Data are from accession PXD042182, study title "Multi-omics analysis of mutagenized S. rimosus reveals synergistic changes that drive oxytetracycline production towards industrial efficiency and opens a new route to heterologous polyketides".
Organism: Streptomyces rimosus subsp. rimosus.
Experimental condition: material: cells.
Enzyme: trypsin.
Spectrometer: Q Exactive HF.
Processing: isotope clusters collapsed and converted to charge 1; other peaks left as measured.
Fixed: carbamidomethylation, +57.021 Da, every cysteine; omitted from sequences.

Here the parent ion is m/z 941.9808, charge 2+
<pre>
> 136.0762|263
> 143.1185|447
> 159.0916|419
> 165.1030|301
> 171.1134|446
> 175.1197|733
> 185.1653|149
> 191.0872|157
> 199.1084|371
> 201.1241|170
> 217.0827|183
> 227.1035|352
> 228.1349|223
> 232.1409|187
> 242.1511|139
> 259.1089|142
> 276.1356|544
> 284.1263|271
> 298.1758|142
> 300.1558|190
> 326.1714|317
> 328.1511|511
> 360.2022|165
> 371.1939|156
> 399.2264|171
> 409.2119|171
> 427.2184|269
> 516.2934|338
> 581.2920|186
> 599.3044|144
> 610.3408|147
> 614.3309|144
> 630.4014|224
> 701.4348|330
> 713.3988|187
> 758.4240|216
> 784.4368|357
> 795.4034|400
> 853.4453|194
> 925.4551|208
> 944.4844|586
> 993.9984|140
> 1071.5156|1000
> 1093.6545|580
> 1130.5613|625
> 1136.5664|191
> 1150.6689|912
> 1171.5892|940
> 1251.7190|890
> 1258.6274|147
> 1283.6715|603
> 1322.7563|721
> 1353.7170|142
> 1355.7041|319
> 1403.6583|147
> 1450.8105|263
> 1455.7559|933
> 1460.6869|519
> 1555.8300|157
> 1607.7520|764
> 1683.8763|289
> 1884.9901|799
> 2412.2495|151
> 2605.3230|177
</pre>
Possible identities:
  TDDTGAATGPLVAVLYYR (99%)
Error: -0.1 ppm | Matched intensity: 23% | Protein match: Aerobic cobaltochelatase subunit CobN (cobN, A0ABY3Z2L9) | Location: 163-180 | Residues whose order the peaks leave open: T1-D2, D3-T4, G5-A6, P10-V12, L15-Y17
Ions assigned:
  175.1197 y1 +R
  614.3309 y4 +LYY
  713.3988 y5 +V
  784.4368 y6 +A
  1093.6545 y9 +PLV
  1150.6689 y10 +G
  1251.7190 y11 +T
  1322.7563 y12 +A
  1450.8105 y14 +GA
  217.0827 b2 +TD
  136.0762 imm Y